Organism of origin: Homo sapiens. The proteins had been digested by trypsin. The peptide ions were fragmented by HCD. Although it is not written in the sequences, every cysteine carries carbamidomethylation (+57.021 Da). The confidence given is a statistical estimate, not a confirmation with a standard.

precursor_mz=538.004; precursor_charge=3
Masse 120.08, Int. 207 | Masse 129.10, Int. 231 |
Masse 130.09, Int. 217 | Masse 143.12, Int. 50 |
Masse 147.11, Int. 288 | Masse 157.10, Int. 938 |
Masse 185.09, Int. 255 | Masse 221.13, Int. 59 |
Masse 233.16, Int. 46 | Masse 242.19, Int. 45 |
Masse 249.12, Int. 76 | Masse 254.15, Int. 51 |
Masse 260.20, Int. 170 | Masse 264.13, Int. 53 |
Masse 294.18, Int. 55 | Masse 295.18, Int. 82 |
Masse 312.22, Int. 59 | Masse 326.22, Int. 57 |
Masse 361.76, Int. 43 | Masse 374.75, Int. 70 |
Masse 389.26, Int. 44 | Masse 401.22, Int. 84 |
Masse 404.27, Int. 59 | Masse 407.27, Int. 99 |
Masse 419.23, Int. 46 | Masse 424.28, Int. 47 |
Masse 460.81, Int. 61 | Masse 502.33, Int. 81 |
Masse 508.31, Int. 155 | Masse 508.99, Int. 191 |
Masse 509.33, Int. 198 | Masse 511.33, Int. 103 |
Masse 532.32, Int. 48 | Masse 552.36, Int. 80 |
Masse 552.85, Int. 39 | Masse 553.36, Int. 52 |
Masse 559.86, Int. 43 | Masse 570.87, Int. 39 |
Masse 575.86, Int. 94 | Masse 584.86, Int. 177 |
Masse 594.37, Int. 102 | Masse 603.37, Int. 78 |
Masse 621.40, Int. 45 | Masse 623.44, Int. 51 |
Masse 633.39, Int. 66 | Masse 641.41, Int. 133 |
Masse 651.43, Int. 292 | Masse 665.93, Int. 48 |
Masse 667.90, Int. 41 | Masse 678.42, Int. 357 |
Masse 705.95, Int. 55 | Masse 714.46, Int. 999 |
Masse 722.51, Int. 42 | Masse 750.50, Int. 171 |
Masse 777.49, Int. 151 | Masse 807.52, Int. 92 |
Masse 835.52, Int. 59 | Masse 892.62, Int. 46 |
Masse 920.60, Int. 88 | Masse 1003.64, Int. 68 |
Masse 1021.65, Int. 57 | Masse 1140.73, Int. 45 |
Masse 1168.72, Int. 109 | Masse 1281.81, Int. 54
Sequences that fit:
  SPPKRGLVVGITFIK - firm, 99%
Modifications: none; Calculated monoisotopic mass: 1610.9872 Da; Cleavages seen: 10 of 14; Protein: KICSTOR complex protein kaptin (KPTN, Q9Y664); Location: 89-103; Precursor neutral mass: 1610.990 Da; Residues whose order the peaks leave open: K4-V8
Explained peaks: 714.46 [y13++], 157.10 [a2], 678.42 [y6], 651.43 [int PKRGLV], 147.11 [y1], 185.09 [b2], 129.10 [y1-H2O], 130.09 [y1-NH3], 120.08 [immonium F], 509.33 [y14+++ M+1], 508.99 [y14+++], 260.20 [y2], 508.31 [y4], 777.49 [y7], 594.37 [b12-H2O++], 407.27 [y3], 807.52 [a8], 552.36 [int PKRGL], 603.37 [b12++], 249.12 [int TF], 835.52 [b8], 221.13 [int TF-CO], 705.95 [y13-NH3++], 264.13 [b3-H2O], 553.36 [b11++ M+1], 254.15 [a3], 532.32 [precursor-NH3+++], 665.93 [y12++], 419.23 [int GITF], 621.40 [y5], 242.19 [y2-H2O], 389.26 [y3-H2O], 667.90 [b13-H2O++], 552.85 [b11++]